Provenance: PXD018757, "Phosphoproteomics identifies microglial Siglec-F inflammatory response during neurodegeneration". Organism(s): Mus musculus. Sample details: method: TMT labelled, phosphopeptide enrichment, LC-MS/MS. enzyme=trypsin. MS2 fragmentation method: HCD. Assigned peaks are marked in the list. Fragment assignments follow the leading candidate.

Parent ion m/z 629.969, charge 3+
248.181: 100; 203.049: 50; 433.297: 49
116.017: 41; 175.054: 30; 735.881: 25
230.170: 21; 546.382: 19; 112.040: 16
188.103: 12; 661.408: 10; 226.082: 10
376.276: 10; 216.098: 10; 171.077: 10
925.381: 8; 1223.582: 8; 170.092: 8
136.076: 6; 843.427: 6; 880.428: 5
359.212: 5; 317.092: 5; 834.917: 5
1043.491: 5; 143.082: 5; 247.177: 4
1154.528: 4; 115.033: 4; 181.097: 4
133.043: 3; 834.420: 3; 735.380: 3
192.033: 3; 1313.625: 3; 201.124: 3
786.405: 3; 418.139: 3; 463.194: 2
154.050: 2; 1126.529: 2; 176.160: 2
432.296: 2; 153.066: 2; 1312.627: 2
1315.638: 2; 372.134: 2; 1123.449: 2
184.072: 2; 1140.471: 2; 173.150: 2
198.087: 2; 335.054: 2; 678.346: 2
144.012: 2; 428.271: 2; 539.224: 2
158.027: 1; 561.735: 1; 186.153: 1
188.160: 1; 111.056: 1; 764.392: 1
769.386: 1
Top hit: unknown